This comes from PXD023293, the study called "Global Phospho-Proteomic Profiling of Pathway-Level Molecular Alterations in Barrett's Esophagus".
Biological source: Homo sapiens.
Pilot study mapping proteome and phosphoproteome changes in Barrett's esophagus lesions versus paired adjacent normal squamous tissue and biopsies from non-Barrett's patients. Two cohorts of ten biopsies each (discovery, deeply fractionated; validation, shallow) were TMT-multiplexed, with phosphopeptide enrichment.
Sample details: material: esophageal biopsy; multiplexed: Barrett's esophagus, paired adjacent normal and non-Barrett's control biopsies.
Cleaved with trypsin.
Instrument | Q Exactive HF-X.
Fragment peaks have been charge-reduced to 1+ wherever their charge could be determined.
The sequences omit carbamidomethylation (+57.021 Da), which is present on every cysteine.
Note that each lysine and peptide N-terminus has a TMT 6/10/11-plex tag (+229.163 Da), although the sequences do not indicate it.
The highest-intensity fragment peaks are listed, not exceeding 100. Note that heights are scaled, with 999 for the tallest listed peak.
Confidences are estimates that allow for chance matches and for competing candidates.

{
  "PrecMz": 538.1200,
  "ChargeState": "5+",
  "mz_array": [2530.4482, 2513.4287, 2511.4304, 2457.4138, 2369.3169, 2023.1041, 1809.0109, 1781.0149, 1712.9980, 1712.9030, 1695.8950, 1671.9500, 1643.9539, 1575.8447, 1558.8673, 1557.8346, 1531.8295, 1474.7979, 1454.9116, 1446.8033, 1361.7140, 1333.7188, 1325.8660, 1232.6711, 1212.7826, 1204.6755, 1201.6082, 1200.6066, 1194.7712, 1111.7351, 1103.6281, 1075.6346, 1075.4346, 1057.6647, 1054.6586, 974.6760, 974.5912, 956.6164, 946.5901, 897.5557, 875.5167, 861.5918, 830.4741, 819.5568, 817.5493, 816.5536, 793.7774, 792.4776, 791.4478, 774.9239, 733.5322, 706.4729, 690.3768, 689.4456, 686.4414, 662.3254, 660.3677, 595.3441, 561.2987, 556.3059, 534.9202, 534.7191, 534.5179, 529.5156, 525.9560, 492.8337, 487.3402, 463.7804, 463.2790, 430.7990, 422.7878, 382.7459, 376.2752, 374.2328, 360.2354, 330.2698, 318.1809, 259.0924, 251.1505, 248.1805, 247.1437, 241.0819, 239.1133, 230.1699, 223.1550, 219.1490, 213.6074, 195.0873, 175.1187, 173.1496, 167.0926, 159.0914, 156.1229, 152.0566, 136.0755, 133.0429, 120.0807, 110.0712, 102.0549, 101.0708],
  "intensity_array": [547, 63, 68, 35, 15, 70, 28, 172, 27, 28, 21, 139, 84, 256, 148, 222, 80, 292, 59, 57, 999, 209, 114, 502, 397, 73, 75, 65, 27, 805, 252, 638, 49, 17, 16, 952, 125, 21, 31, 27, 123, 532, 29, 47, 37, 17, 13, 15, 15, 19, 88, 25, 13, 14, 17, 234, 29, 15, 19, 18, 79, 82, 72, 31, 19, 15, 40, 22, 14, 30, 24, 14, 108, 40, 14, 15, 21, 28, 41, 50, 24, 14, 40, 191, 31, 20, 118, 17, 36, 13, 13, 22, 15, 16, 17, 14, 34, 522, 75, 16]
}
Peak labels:
mz,ion
101.0708,immonium Q
102.0549,immonium E
110.0712,immonium H
133.0429,immonium C(cam)
223.1550,internal HL-CO
230.1699,whole tag
239.1133,internal TH
241.0819,internal EE-H2O
251.1505,internal HL
259.0924,internal EE
374.2328,b2++
376.2752,y1
422.7878,y3-NH3++
534.5179,p-H2O^5
534.7191,p-NH3^5
534.9202,p-NH3^5 13C
733.5322,y2
792.4776,y9++
861.5918,y3
875.5167,b3
946.5901,a4
974.5912,b4
974.6760,y4
1075.6346,a5
1103.6281,b5
1111.7351,y5
1194.7712,y6-H2O
1204.6755,a6
1212.7826,y6
1232.6711,b6
1325.8660,y7
1333.7188,a7
1361.7140,b7
1446.8033,a8
1454.9116,y8
1474.7979,b8
1557.8346,b9-H2O
1575.8447,b9
1712.9030,b10
1712.9980,y10
Proposed peptide: CKQVEEELTHLQKK (confidence 0.99)
Formula: C107[13C]16H208N26[15N]4O33S
Theoretical neutral mass: 2685.5659 Da
Matched intensity: 74%
Bond coverage: 12 of 13
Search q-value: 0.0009
Protein: Isoform 2 of Tropomyosin alpha-4 chain (TPM4, P67936-2)
Taxon: Homo sapiens
Order not shown by the fragments: C1-K2